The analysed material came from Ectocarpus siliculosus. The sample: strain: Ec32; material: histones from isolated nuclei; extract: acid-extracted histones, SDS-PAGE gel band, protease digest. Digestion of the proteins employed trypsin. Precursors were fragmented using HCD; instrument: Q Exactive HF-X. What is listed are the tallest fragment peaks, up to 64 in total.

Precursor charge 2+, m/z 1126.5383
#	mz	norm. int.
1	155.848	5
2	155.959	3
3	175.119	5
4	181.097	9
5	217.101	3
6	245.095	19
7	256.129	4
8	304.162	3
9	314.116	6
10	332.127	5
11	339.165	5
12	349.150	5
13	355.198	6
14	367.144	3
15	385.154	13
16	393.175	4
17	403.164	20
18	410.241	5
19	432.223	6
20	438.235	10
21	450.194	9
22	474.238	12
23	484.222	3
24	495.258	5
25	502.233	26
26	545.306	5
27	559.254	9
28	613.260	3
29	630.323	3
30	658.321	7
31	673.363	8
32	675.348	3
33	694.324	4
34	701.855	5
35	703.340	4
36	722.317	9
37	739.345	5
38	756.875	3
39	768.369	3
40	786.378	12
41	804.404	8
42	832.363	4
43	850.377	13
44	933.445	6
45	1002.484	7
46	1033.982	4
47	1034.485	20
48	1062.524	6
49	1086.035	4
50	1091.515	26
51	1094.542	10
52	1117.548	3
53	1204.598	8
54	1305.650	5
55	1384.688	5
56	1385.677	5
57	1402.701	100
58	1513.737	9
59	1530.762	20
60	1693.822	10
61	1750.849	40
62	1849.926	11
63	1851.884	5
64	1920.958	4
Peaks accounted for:
175.119,y1
181.097,b2-CH4SO
217.101,a2
245.095,b2
256.129,internal PSA
304.162,y2
314.116,b3-H2O
332.127,b3
339.165,b4-CH4SO
349.150,internal GYQ
355.198,internal PSAV
385.154,b4-H2O
403.164,b4
432.223,y3
438.235,b5-CH4SO
474.238,a5
484.222,b5-H2O
495.258,b6-CH4SO
502.233,b5
545.306,y4
559.254,b6
658.321,b7-CH4SO
673.363,y6
694.324,a7
701.855,y13²⁺
722.317,b7
756.875,y14-H2O²⁺
786.378,b8-CH4SO
804.404,y7
832.363,b8-H2O
850.377,b8
933.445,y8
1034.485,y9
1091.515,y10
1094.542,precursor-CH4SO²⁺
1204.598,y11
1305.650,y12
1384.688,y13-H2O
1385.677,y13-NH3
1402.701,y13
1513.737,y14-NH3
1530.762,y14
1693.822,y15
1750.849,y16
1849.926,y17
1920.958,y18
Proposed peptide: M[Oxidation]PSAVGYQPTLGTEMGALQER (0.99)
Modifications: oxidation on M1; Elemental formula: C95H154N26O33S2; Calculated mass: 2251.0613 Da; Precursor error: +0.3 ppm; Explained intensity: 87%; Protein match: ATP synthase subunit beta, chloroplastic (atpB, D1J7B4); Location: 281-301; Observed mass: 2251.062 Da